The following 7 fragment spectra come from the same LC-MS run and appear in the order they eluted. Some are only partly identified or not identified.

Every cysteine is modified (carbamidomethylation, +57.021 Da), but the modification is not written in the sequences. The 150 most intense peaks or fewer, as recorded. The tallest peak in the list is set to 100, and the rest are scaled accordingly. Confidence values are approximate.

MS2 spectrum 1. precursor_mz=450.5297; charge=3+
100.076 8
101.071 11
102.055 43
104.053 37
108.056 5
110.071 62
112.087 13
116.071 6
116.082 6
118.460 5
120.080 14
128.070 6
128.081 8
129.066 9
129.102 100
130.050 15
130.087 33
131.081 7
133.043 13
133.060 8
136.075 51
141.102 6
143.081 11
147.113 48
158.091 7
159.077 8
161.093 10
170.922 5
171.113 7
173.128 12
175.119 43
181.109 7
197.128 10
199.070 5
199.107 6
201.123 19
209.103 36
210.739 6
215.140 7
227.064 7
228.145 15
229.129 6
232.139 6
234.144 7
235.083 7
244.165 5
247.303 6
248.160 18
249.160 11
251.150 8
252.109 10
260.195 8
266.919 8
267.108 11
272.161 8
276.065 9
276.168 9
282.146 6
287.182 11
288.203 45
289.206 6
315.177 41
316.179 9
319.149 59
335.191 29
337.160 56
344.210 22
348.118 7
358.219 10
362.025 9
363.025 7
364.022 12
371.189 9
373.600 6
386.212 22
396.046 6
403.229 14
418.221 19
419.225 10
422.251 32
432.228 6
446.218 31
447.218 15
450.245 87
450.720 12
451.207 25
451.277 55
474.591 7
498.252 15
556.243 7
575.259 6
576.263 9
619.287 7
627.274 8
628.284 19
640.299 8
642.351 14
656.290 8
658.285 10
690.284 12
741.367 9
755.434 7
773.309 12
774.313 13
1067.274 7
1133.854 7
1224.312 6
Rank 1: RASMEDCYSTK with an M+2 precursor (confidence 99%)
Chemical formula: C53H86N16O21S2
Backbone bonds with an ion: 9 of 10
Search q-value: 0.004
Observed mass: 1348.567 Da (M+2 peak)
Peaks accounted for: 102.055 (imm(E)); 104.053 (imm(M)); 112.087 (imm(R-NH3)); 116.071 (y2-NH3++); 129.102 (y1-H2O); 130.087 (y1-NH3); 133.043 (imm(C(cam))); 136.075 (imm(Y)); 147.113 (y1); 158.091 (b3++); 228.145 (b2); 248.160 (y2); 287.182 (a3); 315.177 (b3); 316.179 (b3 M+1); 335.191 (y3); 418.221 (a4); 419.225 (a4 M+1); 446.218 (b4); 447.218 (b4 M+1); 498.252 (y4); 575.259 (b5); 576.263 (b5 M+1); 658.285 (y5); 690.284 (b6); 773.309 (y6); 774.313 (y6 M+1)

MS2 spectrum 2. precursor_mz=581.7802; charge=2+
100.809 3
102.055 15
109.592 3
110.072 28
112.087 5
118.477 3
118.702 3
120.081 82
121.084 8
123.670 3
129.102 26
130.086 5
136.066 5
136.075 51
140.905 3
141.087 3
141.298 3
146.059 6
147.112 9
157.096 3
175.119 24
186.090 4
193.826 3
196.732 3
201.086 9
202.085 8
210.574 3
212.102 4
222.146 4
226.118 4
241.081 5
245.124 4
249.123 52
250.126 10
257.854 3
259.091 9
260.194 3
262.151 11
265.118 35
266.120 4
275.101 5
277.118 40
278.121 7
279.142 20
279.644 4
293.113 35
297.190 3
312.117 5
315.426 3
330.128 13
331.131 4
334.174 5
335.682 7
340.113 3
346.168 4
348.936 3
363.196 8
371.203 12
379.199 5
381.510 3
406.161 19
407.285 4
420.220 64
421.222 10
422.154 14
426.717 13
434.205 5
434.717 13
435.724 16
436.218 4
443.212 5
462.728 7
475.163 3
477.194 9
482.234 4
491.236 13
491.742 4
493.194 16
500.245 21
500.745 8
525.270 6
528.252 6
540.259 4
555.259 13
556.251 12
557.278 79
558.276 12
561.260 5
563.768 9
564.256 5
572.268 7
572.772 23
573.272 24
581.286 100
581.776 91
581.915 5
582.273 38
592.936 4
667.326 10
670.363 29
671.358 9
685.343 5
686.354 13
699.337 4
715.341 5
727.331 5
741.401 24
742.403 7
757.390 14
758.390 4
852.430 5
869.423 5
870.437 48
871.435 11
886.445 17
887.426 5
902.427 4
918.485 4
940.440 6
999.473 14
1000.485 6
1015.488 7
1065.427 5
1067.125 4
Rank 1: unassigned
Observed mass: 1161.546 Da

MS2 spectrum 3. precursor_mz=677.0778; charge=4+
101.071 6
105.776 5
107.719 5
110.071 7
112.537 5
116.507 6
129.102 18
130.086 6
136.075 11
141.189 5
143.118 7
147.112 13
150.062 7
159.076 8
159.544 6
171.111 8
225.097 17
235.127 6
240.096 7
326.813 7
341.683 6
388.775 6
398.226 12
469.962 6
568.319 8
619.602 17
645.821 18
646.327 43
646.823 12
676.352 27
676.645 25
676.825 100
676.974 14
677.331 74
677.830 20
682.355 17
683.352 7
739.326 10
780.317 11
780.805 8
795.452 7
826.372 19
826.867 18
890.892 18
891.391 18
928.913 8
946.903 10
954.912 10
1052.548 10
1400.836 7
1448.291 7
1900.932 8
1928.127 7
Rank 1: SAGRPVNLQESSSSQREDDEEVGVK with an M+2 precursor (confidence 90%)
Chemical formula: C108H179N35O46
Backbone bonds with an ion: 8 of 24
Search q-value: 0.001
Source protein: CR-type domain-containing protein (AXG93_2997s1210, A0A176VQN6)
Observed mass: 2704.282 Da (M+2 peak)
Peaks accounted for: 101.071 (imm(Q)); 129.102 (y1-H2O); 130.086 (y1-NH3); 147.112 (y1); 159.076 (b2); 235.127 (b5++); 341.683 (b7++); 398.226 (b8++); 568.319 (b6); 682.355 (b7); 795.452 (b8); 826.372 (y15++); 826.867 (y15++ M+1); 890.892 (y16++); 891.391 (y16++ M+1); 954.912 (y17++); 1052.548 (b10)

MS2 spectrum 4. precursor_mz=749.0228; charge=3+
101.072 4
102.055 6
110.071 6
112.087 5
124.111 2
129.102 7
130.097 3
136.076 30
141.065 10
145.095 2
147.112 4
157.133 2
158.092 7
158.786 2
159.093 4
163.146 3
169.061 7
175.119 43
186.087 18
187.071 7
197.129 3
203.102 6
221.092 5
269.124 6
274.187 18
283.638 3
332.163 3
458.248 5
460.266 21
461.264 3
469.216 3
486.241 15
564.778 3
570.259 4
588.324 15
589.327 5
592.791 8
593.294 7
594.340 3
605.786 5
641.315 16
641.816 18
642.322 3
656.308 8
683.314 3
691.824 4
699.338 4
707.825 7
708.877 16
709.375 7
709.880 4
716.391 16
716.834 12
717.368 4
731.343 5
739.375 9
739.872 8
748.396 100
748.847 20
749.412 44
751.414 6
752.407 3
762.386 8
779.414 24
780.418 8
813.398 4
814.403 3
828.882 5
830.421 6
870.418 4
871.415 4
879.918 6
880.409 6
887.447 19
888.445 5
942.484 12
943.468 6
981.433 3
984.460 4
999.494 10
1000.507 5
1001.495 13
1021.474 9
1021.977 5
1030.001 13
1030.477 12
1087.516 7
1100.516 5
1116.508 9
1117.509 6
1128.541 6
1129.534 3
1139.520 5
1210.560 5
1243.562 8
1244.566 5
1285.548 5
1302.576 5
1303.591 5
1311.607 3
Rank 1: ANGSRPPVYGEDNGNQQWVR with an M+1 precursor (confidence 99%)
Chemical formula: C95H142N32O32
Backbone bonds with an ion: 14 of 19
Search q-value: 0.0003
Source protein: Cytochrome b561 and DOMON domain-containing protein (AXG93_4831s1000, A0A176W9U2)
Observed mass: 2244.047 Da (M+1 peak)
Peaks accounted for: 101.072 (imm(Q)); 102.055 (imm(E)); 112.087 (imm(R-NH3)); 136.076 (imm(Y)); 158.092 (a2); 159.093 (imm(W)); 169.061 (b2-NH3); 175.119 (y1); 186.087 (b2); 187.071 (int(GE)); 197.129 (int(PV)); 221.092 (int(YG)); 274.187 (y2); 283.638 (b6-NH3++); 332.163 (b7-NH3++); 458.248 (a5); 460.266 (y3); 469.216 (b5-NH3); 486.241 (b5); 564.778 (b11++); 588.324 (y4); 589.327 (y4 M+1); 707.825 (b14++); 716.391 (y5); 762.386 (b8-NH3); 779.414 (b8); 780.418 (b8 M+1); 813.398 (y6-NH3); 814.403 (y6-NH3 M+1); 828.882 (b16++); 830.421 (y6); 870.418 (y7-NH3); 871.415 (y15-NH3++); 879.918 (y15++); 887.447 (y7); 888.445 (y7 M+1); 942.484 (b9); 984.460 (y8-NH3); 999.494 (b10); 1001.495 (y8); 1021.474 (y18-NH3++); 1021.977 (y18-NH3++ M+1); 1030.001 (y18++); 1116.508 (y9); 1117.509 (y9 M+1); 1128.541 (b11); 1129.534 (b11 M+1); 1243.562 (b12); 1244.566 (b12 M+1); 1285.548 (y11-NH3); 1302.576 (y11)

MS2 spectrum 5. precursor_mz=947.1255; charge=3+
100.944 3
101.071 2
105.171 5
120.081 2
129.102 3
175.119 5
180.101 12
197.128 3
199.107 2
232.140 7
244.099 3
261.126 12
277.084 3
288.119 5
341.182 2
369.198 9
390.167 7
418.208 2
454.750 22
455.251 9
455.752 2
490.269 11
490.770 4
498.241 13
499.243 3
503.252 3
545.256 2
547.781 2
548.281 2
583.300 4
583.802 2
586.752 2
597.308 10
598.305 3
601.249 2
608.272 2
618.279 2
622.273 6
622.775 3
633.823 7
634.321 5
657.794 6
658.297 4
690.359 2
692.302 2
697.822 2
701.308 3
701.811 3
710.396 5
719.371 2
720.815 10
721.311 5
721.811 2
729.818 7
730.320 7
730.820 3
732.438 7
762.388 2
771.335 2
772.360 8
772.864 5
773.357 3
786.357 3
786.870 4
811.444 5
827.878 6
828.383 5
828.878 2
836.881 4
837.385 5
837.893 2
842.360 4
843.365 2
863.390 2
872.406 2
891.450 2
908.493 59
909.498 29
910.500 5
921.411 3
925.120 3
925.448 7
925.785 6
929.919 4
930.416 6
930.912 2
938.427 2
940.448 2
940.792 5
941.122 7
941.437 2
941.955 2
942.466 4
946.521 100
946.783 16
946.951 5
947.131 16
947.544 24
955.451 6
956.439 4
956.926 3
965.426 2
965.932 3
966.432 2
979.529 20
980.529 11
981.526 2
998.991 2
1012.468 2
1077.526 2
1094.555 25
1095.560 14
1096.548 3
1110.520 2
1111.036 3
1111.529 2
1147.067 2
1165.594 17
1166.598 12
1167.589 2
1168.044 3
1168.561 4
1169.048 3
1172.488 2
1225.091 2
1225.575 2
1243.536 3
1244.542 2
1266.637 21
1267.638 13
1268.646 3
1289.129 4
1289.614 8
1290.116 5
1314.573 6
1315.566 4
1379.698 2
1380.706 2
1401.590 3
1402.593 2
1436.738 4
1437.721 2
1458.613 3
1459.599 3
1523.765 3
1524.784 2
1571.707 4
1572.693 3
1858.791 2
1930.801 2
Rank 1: IM[+15.9949]EIDSHIGCAASGLTADAPTLVEHGR with an M+2 precursor (confidence 99%)
Chemical formula: C118H193N35O42S2
Backbone bonds with an ion: 24 of 26
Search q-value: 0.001
Observed mass: 2838.355 Da (M+2 peak)
Peaks accounted for: 175.119 (y1); 197.128 (b2-CH4SO); 199.107 (int(PT)); 232.140 (y2); 261.126 (b2); 277.084 (int(M[+15.9949]E)); 288.119 (int(TAD)); 369.198 (y3); 390.167 (b3); 454.750 (y8++); 455.251 (y8++ M+1); 455.752 (y8++ M+2); 490.269 (y9++); 490.770 (y9++ M+1); 498.241 (y4); 499.243 (y4 M+1); 503.252 (b4); 547.781 (y10++); 548.281 (y10++ M+1); 583.300 (y11++); 583.802 (y11++ M+1); 586.752 (b10++); 597.308 (y5); 618.279 (b5); 622.273 (b11++); 622.775 (b11++ M+1); 633.823 (y12++); 634.321 (y12++ M+1); 657.794 (b12++); 658.297 (b12++ M+1); 690.359 (y13++); 692.302 (b13-H2O++); 701.308 (b13++); 701.811 (b13++ M+1); 710.396 (y6); 720.815 (b14-H2O++); 721.311 (b14-H2O++ M+1); 721.811 (b14-H2O++ M+2); 729.818 (b14++); 730.320 (b14++ M+1); 730.820 (b14++ M+2); 762.388 (y15++); 786.357 (b15++); 811.444 (y7); 827.878 (b16-H2O++); 828.383 (b16-H2O++ M+1); 828.878 (b16-H2O++ M+2); 836.881 (b16++); 837.385 (b16++ M+1); 837.893 (b16++ M+2); 842.360 (b7); 843.365 (b7 M+1); 863.390 (b17-H2O++); 872.406 (b17++); 891.450 (b8-CH4SO); 908.493 (y8); 909.498 (y8 M+1); 910.500 (y8 M+2); 925.120 (p-CH4SO+++); 925.448 (p-CH4SO+++ M+1); 925.785 (p-CH4SO+++ M+2); 929.919 (b18++); 930.416 (b18++ M+1); 930.912 (b18++ M+2); 940.448 (p-H2O+++); 941.955 (y19++); 955.451 (b8); 956.439 (b19-H2O++); 965.426 (b19++); 965.932 (b19++ M+1); 966.432 (b19++ M+2); 979.529 (y9); 980.529 (y9 M+1); 981.526 (y9 M+2); 1012.468 (b9); 1077.526 (y10-NH3); 1094.555 (y10); 1095.560 (y10 M+1); 1165.594 (y11); 1166.598 (y11 M+1); 1168.044 (y23++); 1172.488 (b10); 1243.536 (b11); 1244.542 (b11 M+1); 1266.637 (y12); 1267.638 (y12 M+1); 1268.646 (y12 M+2); 1289.129 (y25++); 1314.573 (b12); 1315.566 (b12 M+1); 1401.590 (b13); 1402.593 (b13 M+1); 1436.738 (y14); 1458.613 (b14); 1523.765 (y15); 1571.707 (b15)

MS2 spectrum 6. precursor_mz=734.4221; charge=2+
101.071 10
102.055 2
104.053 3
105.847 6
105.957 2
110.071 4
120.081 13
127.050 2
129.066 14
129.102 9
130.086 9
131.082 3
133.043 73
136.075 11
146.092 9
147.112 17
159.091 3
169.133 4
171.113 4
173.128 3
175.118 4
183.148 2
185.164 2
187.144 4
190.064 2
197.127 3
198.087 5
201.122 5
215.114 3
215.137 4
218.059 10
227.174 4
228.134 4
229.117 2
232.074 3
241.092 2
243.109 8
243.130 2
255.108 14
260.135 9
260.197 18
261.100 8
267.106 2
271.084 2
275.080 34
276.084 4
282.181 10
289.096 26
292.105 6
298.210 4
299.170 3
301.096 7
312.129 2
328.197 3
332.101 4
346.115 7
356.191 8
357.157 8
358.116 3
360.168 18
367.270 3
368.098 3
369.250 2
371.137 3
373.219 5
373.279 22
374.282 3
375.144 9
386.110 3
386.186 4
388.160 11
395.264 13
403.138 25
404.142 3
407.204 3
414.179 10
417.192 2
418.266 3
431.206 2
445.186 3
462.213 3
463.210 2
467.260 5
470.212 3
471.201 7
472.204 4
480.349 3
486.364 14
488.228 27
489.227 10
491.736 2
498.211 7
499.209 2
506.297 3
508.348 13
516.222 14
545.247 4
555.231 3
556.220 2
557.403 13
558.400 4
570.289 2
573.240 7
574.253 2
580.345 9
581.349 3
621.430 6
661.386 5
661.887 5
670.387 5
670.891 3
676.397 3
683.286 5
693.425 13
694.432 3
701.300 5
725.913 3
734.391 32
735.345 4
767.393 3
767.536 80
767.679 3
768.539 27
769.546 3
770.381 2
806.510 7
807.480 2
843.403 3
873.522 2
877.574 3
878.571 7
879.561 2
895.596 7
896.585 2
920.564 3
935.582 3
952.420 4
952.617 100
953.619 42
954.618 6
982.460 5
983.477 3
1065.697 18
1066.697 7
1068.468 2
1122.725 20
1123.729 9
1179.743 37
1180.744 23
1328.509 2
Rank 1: GACGGIGQPLALLLK (confidence 99%)
Chemical formula: C65H114N18O18S
Precursor error: +1.2 ppm
Backbone bonds with an ion: 12 of 14
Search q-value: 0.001
Source protein: Malate dehydrogenase (AXG93_3384s1160, A0A176WH29)
Observed mass: 1466.830 Da
Specificity: one end was not made by the enzyme
Peaks accounted for: 101.071 (a2); 129.066 (b2); 129.102 (y1-H2O); 130.086 (y1-NH3); 133.043 (imm(C(cam))); 147.112 (y1); 171.113 (int(GI)); 190.064 (int(CG-CO)); 218.059 (int(CG)); 227.174 (int(LL)); 228.134 (int(GGI)); 232.074 (int(AC)); 260.197 (y2); 261.100 (a3); 271.084 (b3-H2O); 275.080 (int(CGG)); 276.084 (int(CGG) M+1); 282.181 (int(PLA)); 289.096 (b3); 298.210 (int(LAL)); 299.170 (int(IGQ)); 346.115 (b4); 356.191 (int(GIGQ)); 373.279 (y3); 374.282 (y3 M+1); 375.144 (a5); 388.160 (int(CGGI)); 395.264 (int(PLAL)); 403.138 (b5); 404.142 (b5 M+1); 486.364 (y4); 488.228 (a6); 489.227 (a6 M+1); 498.211 (b6-H2O); 508.348 (int(PLALL)); 516.222 (b6); 545.247 (a7); 555.231 (b7-H2O); 557.403 (y5); 573.240 (b7); 621.430 (int(PLALLL)); 670.387 (y13++); 670.891 (y13++ M+1); 683.286 (b8-H2O); 701.300 (b8); 725.913 (p-NH3++); 767.536 (y7); 768.539 (y7 M+1); 769.546 (y7 M+2); 878.571 (y8-NH3); 895.596 (y8); 935.582 (y9-NH3); 952.617 (y9); 953.619 (y9 M+1); 954.618 (y9 M+2); 1065.697 (y10); 1066.697 (y10 M+1); 1122.725 (y11); 1123.729 (y11 M+1); 1179.743 (y12); 1180.744 (y12 M+1)

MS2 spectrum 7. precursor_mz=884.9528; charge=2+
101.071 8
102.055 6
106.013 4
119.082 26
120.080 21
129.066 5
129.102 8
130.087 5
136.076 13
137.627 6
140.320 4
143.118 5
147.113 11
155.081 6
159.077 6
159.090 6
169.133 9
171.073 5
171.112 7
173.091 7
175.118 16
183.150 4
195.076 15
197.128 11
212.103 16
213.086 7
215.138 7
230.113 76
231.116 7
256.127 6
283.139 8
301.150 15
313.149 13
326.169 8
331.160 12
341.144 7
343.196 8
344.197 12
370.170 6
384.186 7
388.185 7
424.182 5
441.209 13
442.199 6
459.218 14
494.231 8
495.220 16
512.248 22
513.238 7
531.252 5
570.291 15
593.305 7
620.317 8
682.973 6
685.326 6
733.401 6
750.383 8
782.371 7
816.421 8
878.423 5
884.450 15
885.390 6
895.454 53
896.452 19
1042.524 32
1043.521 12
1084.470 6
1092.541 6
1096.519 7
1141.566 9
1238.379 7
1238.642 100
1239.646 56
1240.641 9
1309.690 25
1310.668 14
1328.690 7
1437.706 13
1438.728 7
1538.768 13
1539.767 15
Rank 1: TQTGAAPVFPLDFFEK with an M+1 precursor (confidence 99%)
Chemical formula: C84H122N18O24
Backbone bonds with an ion: 9 of 15
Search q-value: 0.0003
Source protein: Auxin transport protein BIG (AXG93_4324s1370, A0A176VZX8)
Observed mass: 1767.891 Da (M+1 peak)
Peaks accounted for: 101.071 (imm(Q)); 102.055 (imm(E)); 120.080 (imm(F)); 129.066 (int(GA)); 129.102 (y1-H2O); 130.087 (y1-NH3); 147.113 (y1); 159.077 (int(TG)); 169.133 (int(PV-CO)); 197.128 (int(PV)); 212.103 (b2-H2O); 213.086 (b2-NH3); 230.113 (b2); 231.116 (b2 M+1); 301.150 (int(TGAA)); 313.149 (b3-H2O); 326.169 (int(PLD)); 331.160 (b3); 344.197 (int(PVF)); 370.170 (b4-H2O); 388.185 (b4); 441.209 (b5-H2O); 459.218 (b5); 512.248 (b6-H2O); 570.291 (y4); 878.423 (y7-NH3); 884.450 (p++); 895.454 (y7); 896.452 (y7 M+1); 1042.524 (y8); 1043.521 (y8 M+1); 1238.642 (y10); 1239.646 (y10 M+1); 1240.641 (y10 M+2); 1309.690 (y11)

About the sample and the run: Taxon: Marchantia polymorpha. Sample details: run type: fraction series; material: thallus with rhizoids; pooled conditions: Tak-1, Tak-2, Mpfer-1, Mpmri-1; extract: strong cation exchange fractionation; fraction: SCX fraction 8. Enzyme: trypsin. The spectra come from Q Exactive Plus, and fragmentation was by HCD.